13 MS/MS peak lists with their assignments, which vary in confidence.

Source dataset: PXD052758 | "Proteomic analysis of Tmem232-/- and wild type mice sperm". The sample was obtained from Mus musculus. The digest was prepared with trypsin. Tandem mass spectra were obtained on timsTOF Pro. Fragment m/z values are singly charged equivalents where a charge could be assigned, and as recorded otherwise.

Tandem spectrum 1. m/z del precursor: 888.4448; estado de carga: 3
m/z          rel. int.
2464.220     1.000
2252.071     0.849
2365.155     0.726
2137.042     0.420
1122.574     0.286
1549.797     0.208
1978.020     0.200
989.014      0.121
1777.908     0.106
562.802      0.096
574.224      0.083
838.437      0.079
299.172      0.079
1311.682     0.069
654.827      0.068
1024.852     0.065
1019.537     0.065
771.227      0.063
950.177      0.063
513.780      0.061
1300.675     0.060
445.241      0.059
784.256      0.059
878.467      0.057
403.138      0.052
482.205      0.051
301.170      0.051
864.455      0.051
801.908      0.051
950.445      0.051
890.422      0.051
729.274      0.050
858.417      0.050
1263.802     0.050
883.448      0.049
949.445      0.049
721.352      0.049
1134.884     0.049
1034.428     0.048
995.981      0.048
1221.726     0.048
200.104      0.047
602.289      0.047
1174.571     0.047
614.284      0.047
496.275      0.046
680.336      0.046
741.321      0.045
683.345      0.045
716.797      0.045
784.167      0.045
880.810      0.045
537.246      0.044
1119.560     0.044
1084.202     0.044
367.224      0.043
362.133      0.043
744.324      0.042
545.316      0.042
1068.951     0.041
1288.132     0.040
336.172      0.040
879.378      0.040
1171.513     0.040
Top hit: AQVLDC(cam)GLQEQLWPHMESLRPR [0.90]
Mods: carbamidomethylation on C6
Precursor error: +0.7 ppm
Share of listed intensity explained: 58%
From protein: Inositol-3-phosphate synthase 1 (Isyna1, Q9JHU9)
Location: 154-175
Protein's organism: Mus musculus
Measured neutral mass: 2662.313 Da
Peak annotations:
200.104: b2
299.172: b3
654.827: y10 2+
744.324: b7
989.014: y16 2+
1122.574: y9
1174.571: y19-NH3 2+
1288.132: y21-NH3 2+
1549.797: y12
2137.042: y17
2252.071: y18
2365.155: y19
2464.220: y20

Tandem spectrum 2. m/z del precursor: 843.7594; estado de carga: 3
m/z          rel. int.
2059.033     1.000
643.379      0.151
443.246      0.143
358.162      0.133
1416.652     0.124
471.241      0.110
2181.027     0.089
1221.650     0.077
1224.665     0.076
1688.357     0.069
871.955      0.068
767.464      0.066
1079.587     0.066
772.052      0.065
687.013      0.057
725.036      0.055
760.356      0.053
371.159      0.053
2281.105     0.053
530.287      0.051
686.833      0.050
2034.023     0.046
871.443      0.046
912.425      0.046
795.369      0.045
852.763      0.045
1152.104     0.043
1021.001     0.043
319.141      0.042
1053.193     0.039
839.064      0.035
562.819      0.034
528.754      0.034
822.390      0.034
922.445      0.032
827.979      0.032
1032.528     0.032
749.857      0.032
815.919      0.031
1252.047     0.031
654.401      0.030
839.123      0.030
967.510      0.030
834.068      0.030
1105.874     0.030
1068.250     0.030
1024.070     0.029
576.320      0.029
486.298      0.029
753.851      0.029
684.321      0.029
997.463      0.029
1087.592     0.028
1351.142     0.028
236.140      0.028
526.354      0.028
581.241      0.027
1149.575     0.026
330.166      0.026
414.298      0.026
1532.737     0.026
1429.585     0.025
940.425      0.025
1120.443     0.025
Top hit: VEEIPGYIVIPFTDHDQVAC(cam)VK [0.55]
Measured neutral mass: 2528.256 Da
Peak annotations:
330.166: a3
358.162: b3
443.246: a4
471.241: b4
576.320: y5
643.379: internal PGYIVI
871.443: y15 2+
1021.001: y18-H2O 2+
1416.652: y12
2059.033: y18

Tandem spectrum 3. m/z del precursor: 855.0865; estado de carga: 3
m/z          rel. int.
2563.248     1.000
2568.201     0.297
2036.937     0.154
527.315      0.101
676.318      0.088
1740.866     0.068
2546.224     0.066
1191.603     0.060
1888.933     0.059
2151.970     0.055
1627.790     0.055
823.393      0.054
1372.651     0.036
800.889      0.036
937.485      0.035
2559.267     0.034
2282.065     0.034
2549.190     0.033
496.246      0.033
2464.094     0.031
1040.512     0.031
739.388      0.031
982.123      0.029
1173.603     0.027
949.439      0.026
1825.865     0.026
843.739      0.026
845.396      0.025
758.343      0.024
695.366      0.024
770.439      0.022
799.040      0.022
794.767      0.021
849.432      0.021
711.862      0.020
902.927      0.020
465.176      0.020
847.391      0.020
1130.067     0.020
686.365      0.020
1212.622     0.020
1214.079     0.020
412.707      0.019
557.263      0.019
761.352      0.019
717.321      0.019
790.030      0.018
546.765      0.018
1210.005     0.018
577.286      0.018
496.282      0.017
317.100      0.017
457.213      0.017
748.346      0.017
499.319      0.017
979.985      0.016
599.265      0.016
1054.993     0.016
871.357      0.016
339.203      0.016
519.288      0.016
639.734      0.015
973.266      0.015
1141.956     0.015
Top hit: AVLKDPN(deam)DHTVC(cam)YLLFANQSEK [0.95]
Mods: deamidation on N7 and carbamidomethylation on C12
Precursor error: -1.9 ppm
Share of listed intensity explained: 57%
From protein: NADH-cytochrome b5 reductase 3 (Cyb5r3, Q9DCN2)
Location: 193-214
Protein's organism: Mus musculus
Measured neutral mass: 2562.238 Da
Peak annotations:
496.246: b9 2+
499.319: a5
527.315: b5
546.765: b10 2+
676.318: y6
739.388: b7
823.393: y7
979.985: b17 2+
1173.603: b11-H2O
1191.603: b11
1212.622: y10
1372.651: y11
1627.790: b14
1740.866: b15
2036.937: y17
2151.970: y18
2563.248: precursor

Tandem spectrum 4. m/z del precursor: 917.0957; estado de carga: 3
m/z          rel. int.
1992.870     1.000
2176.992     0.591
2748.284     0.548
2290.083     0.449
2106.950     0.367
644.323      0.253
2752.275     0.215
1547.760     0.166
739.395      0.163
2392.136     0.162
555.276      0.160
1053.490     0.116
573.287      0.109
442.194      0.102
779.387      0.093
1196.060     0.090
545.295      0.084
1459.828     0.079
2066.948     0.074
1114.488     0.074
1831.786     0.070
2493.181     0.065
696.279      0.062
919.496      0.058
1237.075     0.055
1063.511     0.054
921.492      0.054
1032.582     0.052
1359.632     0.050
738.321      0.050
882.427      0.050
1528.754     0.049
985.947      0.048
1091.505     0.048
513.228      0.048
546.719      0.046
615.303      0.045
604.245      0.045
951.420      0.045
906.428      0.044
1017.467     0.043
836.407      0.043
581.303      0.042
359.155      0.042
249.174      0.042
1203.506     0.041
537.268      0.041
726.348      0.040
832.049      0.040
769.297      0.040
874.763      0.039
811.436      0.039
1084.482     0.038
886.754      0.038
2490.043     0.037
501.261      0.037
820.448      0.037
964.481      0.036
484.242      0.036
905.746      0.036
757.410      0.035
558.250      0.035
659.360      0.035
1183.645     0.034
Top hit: GAETTLALPMASDLELYDVTENSMR, carrying a sodium ion in place of a proton (+21.982 Da) at an undetermined site [0.40]
Measured neutral mass: 2748.265 Da
Peak annotations:
359.155: b4
442.194: b5-H2O
545.295: a6
555.276: b6-H2O
573.287: b6
644.323: b7
726.348: y12-H2O 2+
739.395: b8-H2O
757.410: b8
836.407: y7
951.420: y8
1053.490: y18 2+
1114.488: y9
1196.060: y21 2+
1992.870: y17
2176.992: y19
2290.083: y20

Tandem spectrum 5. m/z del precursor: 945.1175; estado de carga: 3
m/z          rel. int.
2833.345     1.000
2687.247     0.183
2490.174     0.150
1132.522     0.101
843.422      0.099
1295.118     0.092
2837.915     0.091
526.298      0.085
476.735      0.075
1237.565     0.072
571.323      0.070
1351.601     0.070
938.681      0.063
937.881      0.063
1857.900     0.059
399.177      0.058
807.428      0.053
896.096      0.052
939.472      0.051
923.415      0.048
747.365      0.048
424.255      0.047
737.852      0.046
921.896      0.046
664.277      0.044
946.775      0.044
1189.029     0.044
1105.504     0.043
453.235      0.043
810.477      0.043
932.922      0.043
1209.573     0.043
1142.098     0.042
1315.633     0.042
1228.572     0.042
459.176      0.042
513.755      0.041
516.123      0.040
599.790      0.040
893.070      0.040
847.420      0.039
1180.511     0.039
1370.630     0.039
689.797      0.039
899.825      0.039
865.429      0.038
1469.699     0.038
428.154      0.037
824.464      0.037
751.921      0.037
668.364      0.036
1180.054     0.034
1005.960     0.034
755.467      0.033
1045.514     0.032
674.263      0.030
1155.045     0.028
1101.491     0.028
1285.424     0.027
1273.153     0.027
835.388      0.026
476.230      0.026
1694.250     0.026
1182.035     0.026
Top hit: FPVLNPATEEVIC(cam)HVEEGDKADVDK with a sodium ion in place of a proton (+21.982 Da); the site is not settled [0.40]
Measured neutral mass: 2832.331 Da
Peak annotations:
424.255: internal PVLN
476.230: y4
571.323: b5
668.364: b6
847.420: y8
896.096: y24 3+
932.922: y16 2+
1105.504: y10
1180.511: y21-NH3 2+
1189.029: y21 2+
1228.572: b22-NH3 2+
1295.118: y23 2+
1315.633: b12-NH3
1857.900: b16
2490.174: y22
2687.247: b24
2833.345: precursor

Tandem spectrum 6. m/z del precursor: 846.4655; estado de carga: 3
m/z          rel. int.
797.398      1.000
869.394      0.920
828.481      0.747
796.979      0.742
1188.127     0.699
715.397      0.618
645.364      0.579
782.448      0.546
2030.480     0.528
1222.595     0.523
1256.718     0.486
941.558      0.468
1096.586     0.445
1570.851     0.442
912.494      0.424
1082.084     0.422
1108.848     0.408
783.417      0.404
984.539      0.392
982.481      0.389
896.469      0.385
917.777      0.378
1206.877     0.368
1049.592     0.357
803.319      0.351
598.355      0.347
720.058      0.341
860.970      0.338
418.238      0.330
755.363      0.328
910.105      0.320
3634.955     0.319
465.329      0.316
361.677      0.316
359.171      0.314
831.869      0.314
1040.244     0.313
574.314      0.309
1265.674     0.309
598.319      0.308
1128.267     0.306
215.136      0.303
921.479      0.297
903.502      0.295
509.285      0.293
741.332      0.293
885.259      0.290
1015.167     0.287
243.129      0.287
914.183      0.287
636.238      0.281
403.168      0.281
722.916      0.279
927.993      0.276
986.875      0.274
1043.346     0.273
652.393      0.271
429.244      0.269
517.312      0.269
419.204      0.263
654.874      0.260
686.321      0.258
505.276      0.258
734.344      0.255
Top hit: ANPSELEQIVLSPAFILAAESLPK [0.90]
Mods: none
Precursor error: -1.6 ppm
Share of listed intensity explained: 16%
From protein: Collagen alpha-3(VI) chain (Col6a3, E9PWQ3)
Location: 977-1000
Protein's organism: Mus musculus
Measured neutral mass: 2536.375 Da
Peak annotations:
715.397: y7
741.332: b7
828.481: y8
869.394: b8
941.558: y9
982.481: b9
1256.718: y12

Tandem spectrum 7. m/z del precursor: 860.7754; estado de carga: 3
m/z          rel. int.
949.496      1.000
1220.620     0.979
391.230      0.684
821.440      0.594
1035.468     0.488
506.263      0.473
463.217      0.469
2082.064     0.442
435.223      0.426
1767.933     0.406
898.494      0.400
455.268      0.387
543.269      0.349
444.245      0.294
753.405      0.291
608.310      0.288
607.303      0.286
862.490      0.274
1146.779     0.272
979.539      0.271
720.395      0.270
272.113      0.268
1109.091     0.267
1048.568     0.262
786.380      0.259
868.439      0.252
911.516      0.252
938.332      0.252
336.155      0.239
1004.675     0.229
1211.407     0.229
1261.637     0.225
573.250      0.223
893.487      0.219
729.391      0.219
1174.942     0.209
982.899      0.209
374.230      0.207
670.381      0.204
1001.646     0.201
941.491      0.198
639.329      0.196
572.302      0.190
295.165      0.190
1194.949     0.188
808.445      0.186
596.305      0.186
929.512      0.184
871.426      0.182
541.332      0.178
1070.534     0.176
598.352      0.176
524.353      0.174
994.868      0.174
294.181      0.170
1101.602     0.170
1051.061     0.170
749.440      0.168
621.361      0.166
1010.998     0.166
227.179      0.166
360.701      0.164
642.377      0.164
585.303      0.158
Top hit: C(triox)IVVEEGKEILVGDVGATITDPFK [0.85]
Mods: trioxidation on C1
Precursor error: +0.1 ppm
Share of listed intensity explained: 38%
From protein: Destrin (Dstn, Q9R0P5)
Location: 46-69
Protein's organism: Mus musculus
Measured neutral mass: 2579.304 Da
Peak annotations:
294.181: y2
336.155: a3
360.701: y6 2+
391.230: y3
463.217: b4
506.263: y4
607.303: y5
720.395: y6
821.440: y7
893.487: y17-NH3 2+
949.496: y9
1035.468: b9
1048.568: y10
1109.091: y21 2+
1220.620: y12
1261.637: b11

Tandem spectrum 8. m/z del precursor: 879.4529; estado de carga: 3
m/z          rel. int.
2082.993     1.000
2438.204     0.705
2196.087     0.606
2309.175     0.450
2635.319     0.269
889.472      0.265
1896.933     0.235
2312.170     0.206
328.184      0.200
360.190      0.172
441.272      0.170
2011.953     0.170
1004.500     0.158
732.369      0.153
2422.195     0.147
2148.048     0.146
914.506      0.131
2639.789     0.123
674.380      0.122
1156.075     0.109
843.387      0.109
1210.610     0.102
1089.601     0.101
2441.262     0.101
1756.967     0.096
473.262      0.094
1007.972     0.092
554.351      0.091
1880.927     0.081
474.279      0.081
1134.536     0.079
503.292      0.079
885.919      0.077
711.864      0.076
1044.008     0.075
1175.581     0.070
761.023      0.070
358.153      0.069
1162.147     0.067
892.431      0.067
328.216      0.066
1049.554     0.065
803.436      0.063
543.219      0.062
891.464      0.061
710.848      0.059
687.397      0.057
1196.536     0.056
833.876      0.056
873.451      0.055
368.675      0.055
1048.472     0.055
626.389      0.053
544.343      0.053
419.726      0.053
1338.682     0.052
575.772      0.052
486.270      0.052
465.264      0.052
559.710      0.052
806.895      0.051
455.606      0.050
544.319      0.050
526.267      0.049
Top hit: no confident match
Measured neutral mass: 2635.337 Da

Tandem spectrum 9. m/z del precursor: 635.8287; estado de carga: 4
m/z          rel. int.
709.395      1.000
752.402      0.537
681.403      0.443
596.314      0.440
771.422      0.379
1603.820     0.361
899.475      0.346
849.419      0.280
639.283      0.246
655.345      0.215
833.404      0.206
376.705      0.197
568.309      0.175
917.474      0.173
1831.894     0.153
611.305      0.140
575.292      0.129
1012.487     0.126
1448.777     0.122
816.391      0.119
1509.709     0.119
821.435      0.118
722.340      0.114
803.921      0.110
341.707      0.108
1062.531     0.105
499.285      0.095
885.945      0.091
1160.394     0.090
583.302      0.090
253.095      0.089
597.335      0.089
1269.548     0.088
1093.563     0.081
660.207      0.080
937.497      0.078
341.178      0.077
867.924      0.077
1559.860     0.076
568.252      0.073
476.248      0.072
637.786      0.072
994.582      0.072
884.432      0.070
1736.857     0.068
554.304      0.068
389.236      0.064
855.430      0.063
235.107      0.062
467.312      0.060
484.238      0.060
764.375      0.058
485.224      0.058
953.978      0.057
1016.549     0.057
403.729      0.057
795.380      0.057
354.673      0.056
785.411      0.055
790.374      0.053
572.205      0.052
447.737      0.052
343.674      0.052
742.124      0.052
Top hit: LGRPDGIPMPDKYSLEPVADELK [0.90]
Mods: none
Precursor error: -5.3 ppm
Share of listed intensity explained: 39%
From protein: Phosphoglycerate kinase 2 (Pgk2, P09041)
Location: 64-86
Protein's organism: Mus musculus
Measured neutral mass: 2539.286 Da
Peak annotations:
341.178: internal PDK
389.236: y3
403.729: b8 2+
575.292: y5
596.314: b6
611.305: y16 3+
681.403: a7
709.395: b7
764.375: b14 2+
771.422: y7
867.924: y15 2+
937.497: b9
1016.549: b10-H2O
1603.820: y14
1831.894: y16

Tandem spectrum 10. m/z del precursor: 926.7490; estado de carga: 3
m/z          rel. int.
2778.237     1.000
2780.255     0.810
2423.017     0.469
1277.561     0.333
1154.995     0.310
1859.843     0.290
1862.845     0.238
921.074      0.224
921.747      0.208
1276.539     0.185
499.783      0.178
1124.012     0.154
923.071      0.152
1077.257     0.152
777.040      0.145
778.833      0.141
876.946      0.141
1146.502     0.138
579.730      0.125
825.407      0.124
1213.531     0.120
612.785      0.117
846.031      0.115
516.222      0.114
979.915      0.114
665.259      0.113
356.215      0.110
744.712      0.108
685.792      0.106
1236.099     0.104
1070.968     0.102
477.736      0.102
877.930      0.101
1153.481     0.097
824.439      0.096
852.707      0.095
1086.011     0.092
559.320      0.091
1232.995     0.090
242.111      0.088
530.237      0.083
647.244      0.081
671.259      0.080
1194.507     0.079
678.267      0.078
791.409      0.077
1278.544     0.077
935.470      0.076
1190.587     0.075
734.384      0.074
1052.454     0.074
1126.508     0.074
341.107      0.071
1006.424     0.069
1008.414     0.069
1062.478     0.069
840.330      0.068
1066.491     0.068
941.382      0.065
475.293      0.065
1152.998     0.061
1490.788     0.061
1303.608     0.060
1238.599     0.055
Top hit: LLEDGEDFSLNDALDSSNSMQTVQK, carrying a sodium ion in place of a proton (+21.982 Da) at an undetermined site [0.40]
Measured neutral mass: 2777.225 Da
Peak annotations:
356.215: b3
475.293: y4
612.785: y11 2+
734.384: y6
921.074: precursor-NH3 3+
935.470: y8
1006.424: b9
1052.454: y19-H2O 2+
1276.539: y23 2+
1859.843: y17
2423.017: y22
2778.237: precursor

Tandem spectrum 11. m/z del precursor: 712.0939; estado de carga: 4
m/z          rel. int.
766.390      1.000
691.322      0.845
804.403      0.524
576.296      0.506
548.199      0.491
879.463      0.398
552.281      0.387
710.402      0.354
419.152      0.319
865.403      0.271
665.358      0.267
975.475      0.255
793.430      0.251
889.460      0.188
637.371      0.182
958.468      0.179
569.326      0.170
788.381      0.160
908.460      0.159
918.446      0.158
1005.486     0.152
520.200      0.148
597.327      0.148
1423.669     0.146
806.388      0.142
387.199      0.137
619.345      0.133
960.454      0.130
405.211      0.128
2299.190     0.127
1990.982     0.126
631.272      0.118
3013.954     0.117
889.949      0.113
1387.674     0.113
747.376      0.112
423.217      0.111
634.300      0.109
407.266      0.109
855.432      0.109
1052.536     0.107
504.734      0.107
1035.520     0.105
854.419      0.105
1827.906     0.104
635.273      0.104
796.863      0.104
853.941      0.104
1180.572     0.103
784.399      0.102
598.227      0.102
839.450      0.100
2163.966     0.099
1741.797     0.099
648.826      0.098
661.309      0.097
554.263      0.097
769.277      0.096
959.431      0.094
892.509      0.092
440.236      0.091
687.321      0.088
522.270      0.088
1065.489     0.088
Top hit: KFEFIQDESGGDKEFLGNLDNN(deam)SLK [0.45]; or KFEFIQDESGGDKEFLGNLDN(deam)NSLK [0.45]
From protein: Lactadherin (Mfge8, P21956)
Location: 246-270
Protein's organism: Mus musculus
Measured neutral mass: 2844.346 Da
Peak annotations, assuming the first:
387.199: b3-H2O
405.211: b3
552.281: b4
554.263: b9-NH3 2+
576.296: y5
637.371: a5
665.358: b5
691.322: y6
793.430: b6
796.863: b14-H2O 2+
804.403: y7
908.460: b7
918.446: y8
960.454: y18-H2O 2+
975.475: y9
2163.966: y20-NH3

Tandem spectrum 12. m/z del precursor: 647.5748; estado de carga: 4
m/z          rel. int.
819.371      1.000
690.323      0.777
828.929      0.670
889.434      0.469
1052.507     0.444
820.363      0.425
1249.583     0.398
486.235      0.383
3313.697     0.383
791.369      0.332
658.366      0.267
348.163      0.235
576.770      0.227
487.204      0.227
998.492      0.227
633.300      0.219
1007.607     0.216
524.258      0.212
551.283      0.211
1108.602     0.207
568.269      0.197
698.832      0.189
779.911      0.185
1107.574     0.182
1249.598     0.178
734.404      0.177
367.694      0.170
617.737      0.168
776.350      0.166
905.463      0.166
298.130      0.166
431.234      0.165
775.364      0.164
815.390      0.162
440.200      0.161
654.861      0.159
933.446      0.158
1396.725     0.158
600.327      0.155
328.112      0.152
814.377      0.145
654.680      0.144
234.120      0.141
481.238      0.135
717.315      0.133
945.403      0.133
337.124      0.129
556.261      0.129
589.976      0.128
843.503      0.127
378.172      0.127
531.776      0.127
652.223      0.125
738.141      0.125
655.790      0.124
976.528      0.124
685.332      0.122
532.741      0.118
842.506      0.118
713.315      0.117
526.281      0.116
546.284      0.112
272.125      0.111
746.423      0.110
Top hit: M(ox)AAT(-h2o)LFGEIPYSTVHEALHNFLK [0.25]; or M(ox)AATLFGE(-h2o)IPYSTVHEALHNFLK [0.10]
Measured neutral mass: 2586.270 Da
Peak annotations, assuming the first:
486.235: b5
546.284: y9-NH3 2+
633.300: b6
654.861: y11 2+
658.366: y5
685.332: internal PYSTVH
690.323: b7
779.911: y13 2+
819.371: b8
1108.602: y9

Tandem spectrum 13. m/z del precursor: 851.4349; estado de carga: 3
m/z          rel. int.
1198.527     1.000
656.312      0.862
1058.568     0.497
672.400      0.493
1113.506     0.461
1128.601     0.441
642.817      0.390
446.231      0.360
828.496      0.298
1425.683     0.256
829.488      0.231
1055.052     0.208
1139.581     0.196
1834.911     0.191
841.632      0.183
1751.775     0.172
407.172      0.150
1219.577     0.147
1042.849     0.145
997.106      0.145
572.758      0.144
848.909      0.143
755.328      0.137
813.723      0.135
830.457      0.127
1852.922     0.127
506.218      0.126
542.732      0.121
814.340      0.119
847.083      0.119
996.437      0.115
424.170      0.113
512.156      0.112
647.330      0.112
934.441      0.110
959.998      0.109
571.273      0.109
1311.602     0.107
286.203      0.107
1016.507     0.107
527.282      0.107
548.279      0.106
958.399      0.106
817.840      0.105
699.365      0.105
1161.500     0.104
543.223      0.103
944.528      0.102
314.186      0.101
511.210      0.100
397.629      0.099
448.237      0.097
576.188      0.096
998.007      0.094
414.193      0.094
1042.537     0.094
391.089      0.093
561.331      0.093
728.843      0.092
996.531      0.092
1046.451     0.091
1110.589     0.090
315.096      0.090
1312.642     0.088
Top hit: MEAIGHAGTC(cam)LGILANDGVLLAAER [0.90]
Mods: carbamidomethylation on C10
Precursor error: -2.3 ppm
Share of listed intensity explained: 32%
From protein: Proteasome subunit alpha type-4 (Psma4, Q9R1P0)
Location: 25-49
Protein's organism: Mus musculus
Measured neutral mass: 2551.283 Da
Peak annotations:
446.231: y4
656.312: b13 2+
672.400: y6
828.496: y8
1110.589: y11-H2O
1128.601: y11
1198.527: b12
1311.602: b13